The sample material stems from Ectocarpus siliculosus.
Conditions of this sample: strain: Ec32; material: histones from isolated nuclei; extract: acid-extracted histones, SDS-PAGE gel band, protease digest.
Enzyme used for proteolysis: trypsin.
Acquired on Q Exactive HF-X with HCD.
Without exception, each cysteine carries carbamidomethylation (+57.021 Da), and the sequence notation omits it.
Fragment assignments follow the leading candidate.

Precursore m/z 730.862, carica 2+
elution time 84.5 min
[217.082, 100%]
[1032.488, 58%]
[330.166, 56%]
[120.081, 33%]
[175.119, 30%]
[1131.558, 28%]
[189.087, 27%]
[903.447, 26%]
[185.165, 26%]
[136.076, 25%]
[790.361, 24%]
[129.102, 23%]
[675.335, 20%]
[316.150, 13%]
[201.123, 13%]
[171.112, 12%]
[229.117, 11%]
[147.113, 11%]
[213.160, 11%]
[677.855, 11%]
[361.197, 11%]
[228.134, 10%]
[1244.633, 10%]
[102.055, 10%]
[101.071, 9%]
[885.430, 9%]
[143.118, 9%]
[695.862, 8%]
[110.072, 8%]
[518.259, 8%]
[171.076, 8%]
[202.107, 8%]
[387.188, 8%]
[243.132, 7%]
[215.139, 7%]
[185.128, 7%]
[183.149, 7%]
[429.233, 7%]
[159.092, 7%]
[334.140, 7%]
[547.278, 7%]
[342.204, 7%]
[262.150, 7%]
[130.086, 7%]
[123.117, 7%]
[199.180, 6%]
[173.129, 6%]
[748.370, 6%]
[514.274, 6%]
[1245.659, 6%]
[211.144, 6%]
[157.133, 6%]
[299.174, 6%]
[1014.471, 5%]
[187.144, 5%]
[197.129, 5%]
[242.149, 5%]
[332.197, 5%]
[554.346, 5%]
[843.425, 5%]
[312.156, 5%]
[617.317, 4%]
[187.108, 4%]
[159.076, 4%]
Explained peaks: 175.119 is y1 +R, 361.197 is y2 +W, 547.278 is y3 +W, 675.335 is y4 +Q, 790.361 is y5 +D, 903.447 is y6 +L, 1032.488 is y7 +E, 1131.558 is y8 +V, 1244.633 is y9 +L, 217.082 is b2 +SE, 330.166 is b3 +L, 429.233 is b4 +V, 885.430 is y6-H2O, 1014.471 is y7-H2O, 312.156 is b3-H2O, 189.087 is a2, 185.165 is internal-LV-CO, 201.123 is internal-VE-CO, 213.160 is internal-LV, 215.139 is internal-EL-CO, 229.117 is internal-VE, 243.132 is internal-EL, 342.204 is internal-ELV, 101.071 is imm Q, 102.055 is imm E, 159.092 is imm W
Best candidate: SELVELDQWWR (very high, 99%)
Matched intensity: 62%
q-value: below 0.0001
From protein: Uncharacterized protein (Esi_0303_0008, D7FWE0)
Protein's organism: Ectocarpus siliculosus
Measured neutral mass: 1459.709 Da
Residues the ladder does not order: S1-E2